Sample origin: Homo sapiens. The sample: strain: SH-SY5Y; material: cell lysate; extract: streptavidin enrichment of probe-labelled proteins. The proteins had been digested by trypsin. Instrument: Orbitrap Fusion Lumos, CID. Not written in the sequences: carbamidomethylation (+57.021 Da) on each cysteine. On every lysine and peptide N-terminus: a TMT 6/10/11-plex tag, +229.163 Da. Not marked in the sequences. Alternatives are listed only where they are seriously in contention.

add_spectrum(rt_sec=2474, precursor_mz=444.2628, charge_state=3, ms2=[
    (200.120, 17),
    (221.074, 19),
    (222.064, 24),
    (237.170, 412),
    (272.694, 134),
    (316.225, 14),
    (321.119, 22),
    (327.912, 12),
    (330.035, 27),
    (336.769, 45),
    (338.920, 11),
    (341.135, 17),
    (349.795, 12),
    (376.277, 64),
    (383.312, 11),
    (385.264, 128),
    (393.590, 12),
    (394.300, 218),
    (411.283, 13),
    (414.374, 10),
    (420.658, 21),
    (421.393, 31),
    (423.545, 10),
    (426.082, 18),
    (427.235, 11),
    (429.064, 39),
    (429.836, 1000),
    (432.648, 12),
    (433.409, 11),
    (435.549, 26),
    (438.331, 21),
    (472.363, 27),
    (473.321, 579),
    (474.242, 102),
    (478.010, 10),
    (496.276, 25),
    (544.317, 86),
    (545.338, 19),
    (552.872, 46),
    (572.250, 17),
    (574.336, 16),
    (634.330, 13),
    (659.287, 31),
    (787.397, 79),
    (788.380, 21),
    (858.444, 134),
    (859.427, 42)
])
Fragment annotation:
| m/z | ion |
|---|---|
| 376.277 | y1 +K |
| 473.321 | y2 +P |
| 237.170 | y2^2 |
| 272.694 | y3^2 +A |
| 787.397 | b5 |
| 858.444 | b6 +A |
| 544.317 | a3 |
Best match: LNDSQAPK
Conf.: strong, 90%
Modified residues: only the fixed ones; Mass error: +0.6 ppm; From protein: Immunoglobulin G-binding protein A (spa, P38507); Residues: 85-92; Species: Staphylococcus aureus; Order not fixed by the main ion series: L1-Q5